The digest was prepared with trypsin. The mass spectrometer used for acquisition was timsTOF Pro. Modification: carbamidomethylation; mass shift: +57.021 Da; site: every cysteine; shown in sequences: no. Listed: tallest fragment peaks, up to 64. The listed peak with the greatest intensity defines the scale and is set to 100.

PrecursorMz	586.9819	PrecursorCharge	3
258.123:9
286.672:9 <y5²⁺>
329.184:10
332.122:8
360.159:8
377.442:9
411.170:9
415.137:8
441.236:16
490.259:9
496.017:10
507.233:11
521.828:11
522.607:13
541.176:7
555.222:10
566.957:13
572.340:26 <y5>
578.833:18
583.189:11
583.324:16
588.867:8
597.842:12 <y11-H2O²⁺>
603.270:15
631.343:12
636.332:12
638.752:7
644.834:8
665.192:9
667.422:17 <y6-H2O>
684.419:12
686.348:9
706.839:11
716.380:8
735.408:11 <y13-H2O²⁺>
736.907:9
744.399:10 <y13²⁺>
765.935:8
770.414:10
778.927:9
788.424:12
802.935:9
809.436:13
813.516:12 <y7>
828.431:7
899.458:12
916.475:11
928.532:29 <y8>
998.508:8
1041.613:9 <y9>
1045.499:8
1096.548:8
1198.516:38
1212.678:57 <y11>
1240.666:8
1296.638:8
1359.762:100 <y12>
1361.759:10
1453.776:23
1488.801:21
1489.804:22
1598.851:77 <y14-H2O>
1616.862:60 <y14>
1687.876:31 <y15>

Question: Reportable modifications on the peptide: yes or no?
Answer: Nope.

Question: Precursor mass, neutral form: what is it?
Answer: Mass (neutral) 1757.924 Da, computed as (m/z − 1.00728) × 3.

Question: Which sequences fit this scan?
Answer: AAEQFGNIDKLPNTLK - 99%

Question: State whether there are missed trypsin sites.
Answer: 1 found, after K10.